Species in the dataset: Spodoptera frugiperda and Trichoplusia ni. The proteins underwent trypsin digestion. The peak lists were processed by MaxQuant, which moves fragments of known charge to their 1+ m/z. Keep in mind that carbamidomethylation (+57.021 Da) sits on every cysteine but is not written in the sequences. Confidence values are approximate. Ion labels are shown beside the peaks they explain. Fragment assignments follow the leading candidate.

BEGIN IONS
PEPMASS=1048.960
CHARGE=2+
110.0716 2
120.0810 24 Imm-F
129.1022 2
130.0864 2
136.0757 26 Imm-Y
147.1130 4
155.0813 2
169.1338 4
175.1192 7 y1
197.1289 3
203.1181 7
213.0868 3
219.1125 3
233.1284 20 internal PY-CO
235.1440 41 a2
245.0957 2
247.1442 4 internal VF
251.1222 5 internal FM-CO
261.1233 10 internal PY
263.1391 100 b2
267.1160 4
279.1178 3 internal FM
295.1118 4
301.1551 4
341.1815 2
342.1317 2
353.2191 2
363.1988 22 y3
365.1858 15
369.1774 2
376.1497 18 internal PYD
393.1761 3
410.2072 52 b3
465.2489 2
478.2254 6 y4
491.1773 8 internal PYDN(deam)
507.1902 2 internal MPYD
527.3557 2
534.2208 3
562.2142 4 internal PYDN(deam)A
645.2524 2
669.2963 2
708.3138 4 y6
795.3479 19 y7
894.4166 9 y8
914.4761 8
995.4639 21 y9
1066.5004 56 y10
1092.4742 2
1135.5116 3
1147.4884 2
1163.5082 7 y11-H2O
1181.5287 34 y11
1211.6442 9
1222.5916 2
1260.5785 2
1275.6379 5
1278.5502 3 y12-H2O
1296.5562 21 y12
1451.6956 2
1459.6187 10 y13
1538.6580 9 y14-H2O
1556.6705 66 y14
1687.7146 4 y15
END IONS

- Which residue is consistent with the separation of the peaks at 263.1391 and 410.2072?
  Gap: 147.0681 | Match: phenylalanine (F) | Residue mass: 147.0684

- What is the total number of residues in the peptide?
  18 residues long.

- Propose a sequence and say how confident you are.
  YVFMPYDN(deam)ATVSTEDTSR
Certainty: secure

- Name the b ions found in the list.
  b2 and b3.